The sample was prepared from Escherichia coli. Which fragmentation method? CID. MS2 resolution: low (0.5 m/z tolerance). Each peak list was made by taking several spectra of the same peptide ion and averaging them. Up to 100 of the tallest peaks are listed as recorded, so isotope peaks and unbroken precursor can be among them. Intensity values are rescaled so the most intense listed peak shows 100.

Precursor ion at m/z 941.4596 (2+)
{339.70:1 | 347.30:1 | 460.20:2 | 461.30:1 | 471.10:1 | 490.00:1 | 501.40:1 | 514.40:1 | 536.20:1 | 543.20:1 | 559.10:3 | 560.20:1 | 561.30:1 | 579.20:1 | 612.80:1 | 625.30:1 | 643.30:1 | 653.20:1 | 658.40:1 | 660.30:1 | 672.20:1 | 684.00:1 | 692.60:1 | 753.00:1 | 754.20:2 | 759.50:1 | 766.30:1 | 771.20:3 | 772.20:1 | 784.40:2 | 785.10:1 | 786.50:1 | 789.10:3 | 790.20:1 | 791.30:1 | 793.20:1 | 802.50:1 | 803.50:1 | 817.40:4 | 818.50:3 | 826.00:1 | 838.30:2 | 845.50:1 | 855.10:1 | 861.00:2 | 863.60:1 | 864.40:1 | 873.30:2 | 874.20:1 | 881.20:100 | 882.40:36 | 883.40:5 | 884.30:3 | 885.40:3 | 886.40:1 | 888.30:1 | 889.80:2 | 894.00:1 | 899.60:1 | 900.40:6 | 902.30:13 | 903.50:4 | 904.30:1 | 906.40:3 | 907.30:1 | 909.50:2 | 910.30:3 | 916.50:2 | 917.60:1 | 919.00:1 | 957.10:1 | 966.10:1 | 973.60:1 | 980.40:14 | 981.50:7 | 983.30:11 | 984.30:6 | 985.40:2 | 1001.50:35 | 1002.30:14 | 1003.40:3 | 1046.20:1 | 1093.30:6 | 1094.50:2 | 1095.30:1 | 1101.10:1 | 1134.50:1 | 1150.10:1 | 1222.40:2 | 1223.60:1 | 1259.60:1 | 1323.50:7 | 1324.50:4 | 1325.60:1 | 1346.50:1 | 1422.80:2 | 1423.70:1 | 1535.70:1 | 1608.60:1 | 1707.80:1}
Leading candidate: M(+15.99)AQLVTELVPTM(+15.99)DM(+15.99)VR
P(correct): 0.99
PTMs: oxidation on M1, oxidation on M12 and oxidation on M14
Molecular formula: C78H136N20O27S3
Intensity explained: 57%
Backbone bonds with an ion: 5 of 15
Residues whose order the peaks leave open: M1-V5, P10-R16
Marked peaks:
| m/z | ion |
|---|---|
| 559.10 | b5 |
| 560.20 | b5 isotope |
| 771.20 | b7-H2O |
| 789.10 | b7 |
| 790.20 | b7 isotope |
| 881.20 | y7 |
| 885.40 | b8-NH3 |
| 886.40 | b8-NH3 isotope |
| 902.30 | b8 |
| 980.40 | y8 |
| 981.50 | y8 isotope |
| 983.30 | b9-H2O |
| 1001.50 | b9 |
| 1093.30 | y9 |
| 1094.50 | y9 isotope |
| 1222.40 | y10 |
| 1223.60 | y10 isotope |
| 1323.50 | y11 |
| 1324.50 | y11 isotope |